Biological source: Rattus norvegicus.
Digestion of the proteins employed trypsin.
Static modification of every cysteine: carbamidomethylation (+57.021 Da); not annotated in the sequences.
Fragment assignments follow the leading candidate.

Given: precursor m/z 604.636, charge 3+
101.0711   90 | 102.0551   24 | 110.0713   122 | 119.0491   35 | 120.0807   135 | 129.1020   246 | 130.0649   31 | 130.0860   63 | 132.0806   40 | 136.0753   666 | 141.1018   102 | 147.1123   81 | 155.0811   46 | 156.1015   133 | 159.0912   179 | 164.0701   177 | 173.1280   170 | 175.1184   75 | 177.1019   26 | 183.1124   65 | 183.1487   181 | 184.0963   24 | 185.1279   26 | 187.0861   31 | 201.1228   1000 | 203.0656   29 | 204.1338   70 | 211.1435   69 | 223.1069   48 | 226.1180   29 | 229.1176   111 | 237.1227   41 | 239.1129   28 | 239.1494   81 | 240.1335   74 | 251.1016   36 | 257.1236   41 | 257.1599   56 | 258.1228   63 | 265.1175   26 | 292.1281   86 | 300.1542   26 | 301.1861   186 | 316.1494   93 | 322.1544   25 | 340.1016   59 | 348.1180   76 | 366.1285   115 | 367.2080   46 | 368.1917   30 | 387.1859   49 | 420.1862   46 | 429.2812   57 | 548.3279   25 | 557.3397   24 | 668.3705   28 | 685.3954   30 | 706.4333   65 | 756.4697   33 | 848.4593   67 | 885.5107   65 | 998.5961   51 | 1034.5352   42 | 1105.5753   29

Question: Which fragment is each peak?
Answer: 147.1123: y1 +K; 204.1338: y2 +G; 301.1861: y3 +P; 429.2812: y4 +K; 557.3397: y5 +Q; 685.3954: y6 +Q; 848.4593: y7 +Y; 1034.5352: y8 +W; 1105.5753: y9 +A; 229.1176: b2 +DI; 129.1020: y1-H2O; 130.0860: y1-NH3; 668.3705: y6-NH3; 201.1228: a2; 155.0811: internal-PG; 185.1279: internal-LA; 203.0656: internal-SD; 223.1069: internal-YS-CO; 251.1016: internal-YS; 257.1236: internal-QQ; 257.1599: internal-QK; 258.1228: internal-AW; 292.1281: internal-YQ; 300.1542: internal-DLA; 316.1494: internal-SDL; 348.1180: internal-YSD-H2O; 366.1285: internal-YSD; 387.1859: internal-SDLA; 420.1862: internal-YQQ; 101.0711: immonium Q; 136.0753: immonium Y; 159.0912: immonium W

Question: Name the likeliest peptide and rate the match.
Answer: DIYSDLAWYQQKPGK
Certainty: very strong, 99%
Other contenders: none found

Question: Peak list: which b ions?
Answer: b2.